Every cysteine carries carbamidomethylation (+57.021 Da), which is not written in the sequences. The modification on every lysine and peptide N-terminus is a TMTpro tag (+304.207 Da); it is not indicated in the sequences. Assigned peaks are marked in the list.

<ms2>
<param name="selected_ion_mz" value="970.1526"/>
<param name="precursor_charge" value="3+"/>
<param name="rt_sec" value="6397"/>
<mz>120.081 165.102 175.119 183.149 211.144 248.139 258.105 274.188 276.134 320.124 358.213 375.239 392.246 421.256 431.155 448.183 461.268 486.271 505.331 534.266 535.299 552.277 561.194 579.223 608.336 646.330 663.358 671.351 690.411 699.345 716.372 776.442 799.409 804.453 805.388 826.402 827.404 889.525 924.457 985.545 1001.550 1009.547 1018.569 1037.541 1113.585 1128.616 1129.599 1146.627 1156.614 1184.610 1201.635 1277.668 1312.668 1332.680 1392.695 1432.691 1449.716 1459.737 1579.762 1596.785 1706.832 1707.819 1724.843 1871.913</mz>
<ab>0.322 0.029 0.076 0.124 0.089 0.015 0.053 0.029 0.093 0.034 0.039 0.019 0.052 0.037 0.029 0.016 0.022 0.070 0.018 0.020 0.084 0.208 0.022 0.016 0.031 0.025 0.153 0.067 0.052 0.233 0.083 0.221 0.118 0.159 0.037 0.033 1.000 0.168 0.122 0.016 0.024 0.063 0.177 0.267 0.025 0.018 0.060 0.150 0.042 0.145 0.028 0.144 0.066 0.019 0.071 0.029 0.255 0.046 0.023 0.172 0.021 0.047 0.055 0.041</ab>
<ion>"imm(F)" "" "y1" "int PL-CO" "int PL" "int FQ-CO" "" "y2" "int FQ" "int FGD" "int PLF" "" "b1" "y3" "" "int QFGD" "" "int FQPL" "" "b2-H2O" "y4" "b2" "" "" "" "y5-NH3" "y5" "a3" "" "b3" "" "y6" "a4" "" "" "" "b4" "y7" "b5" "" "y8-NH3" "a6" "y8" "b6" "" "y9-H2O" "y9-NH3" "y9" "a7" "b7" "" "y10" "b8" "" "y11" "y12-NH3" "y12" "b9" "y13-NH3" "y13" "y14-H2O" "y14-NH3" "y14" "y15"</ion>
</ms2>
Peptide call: SCFQPLFQFGDMQEIIQNFVR (0.99)
Mods: only the fixed ones
Chemical formula: C126[13C]7H199N31[15N]2O36S2
Theoretical neutral mass: 2907.4372 Da
Matched intensity: 89%
Bonds covered: 20 of 20
Measured neutral mass: 2907.436 Da

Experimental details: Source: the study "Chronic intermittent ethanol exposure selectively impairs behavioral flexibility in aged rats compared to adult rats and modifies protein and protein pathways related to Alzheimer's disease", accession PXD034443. In terms of species, the sample is from Rattus norvegicus. Sample conditions: material: hippocampus; time: young adult (8 weeks old at start); tmt mix: ethanol gavage and water gavage rats; fraction: 20. Protease for the digest: trypsin. Instrument: Q Exactive HF.